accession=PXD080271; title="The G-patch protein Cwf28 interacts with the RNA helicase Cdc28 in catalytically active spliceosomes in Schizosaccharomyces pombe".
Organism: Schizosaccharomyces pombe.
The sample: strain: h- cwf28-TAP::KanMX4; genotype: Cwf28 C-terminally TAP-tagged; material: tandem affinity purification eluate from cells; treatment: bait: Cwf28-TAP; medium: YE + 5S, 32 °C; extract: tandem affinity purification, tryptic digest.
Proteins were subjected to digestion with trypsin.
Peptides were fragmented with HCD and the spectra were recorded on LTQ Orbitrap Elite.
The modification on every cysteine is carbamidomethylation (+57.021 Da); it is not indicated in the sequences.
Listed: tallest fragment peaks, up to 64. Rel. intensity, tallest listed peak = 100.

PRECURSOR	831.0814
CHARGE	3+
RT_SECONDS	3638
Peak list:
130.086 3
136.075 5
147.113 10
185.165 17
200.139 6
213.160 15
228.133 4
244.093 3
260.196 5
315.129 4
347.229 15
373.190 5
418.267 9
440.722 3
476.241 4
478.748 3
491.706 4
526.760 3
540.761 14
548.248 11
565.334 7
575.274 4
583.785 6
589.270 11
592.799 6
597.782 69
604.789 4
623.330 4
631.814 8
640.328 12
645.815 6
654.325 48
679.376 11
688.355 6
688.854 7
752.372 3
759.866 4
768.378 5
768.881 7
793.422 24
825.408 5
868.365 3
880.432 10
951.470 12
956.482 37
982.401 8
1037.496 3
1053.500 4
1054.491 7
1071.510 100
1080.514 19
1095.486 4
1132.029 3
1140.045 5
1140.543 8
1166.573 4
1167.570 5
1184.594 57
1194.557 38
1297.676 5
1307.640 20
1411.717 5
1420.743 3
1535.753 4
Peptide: LVCLHEQAENLLDYNNFASIK, probability 0.99
Modified residues: only the fixed ones; Formula: C110H171N29O35S; Theoretical neutral mass: 2490.2213 Da; Precursor error: +0.4 ppm; Cleavages seen: 18 of 20; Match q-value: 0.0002; Taxon: Schizosaccharomyces pombe; Order not shown by the fragments: L1-V2, L4-H5
Matched peaks: 130.086 (y1-NH3), 136.075 (imm. Y), 147.113 (y1), 185.165 (a2), 200.139 (int. NL-CO), 213.160 (b2), 228.133 (int. NL), 244.093 (int. EN), 260.196 (y2), 315.129 (int. AEN), 347.229 (y3), 373.190 (b3), 418.267 (y4), 440.722 (b7^2), 476.241 (b8^2), 478.748 (y8^2), 540.761 (b9^2), 565.334 (y5), 589.270 (b10-NH3^2), 592.799 (y10^2), 597.782 (b10^2), 623.330 (b5), 645.815 (b11-NH3^2), 654.325 (b11^2), 679.376 (y6), 752.372 (b6), 759.866 (b13-NH3^2), 768.378 (b13^2), 768.881 (b13^2 13C), 793.422 (y7), 825.408 (precursor-NH3^3), 880.432 (b7), 951.470 (b8), 956.482 (y8), 1037.496 (b17^2), 1053.500 (y9-H2O), 1054.491 (y9-NH3), 1071.510 (y9), 1080.514 (b9), 1140.045 (y19^2), 1140.543 (y19^2 13C), 1166.573 (y10-H2O), 1167.570 (y10-NH3), 1184.594 (y10), 1194.557 (b10), 1297.676 (y11), 1307.640 (b11), 1411.717 (y12), 1535.753 (b13)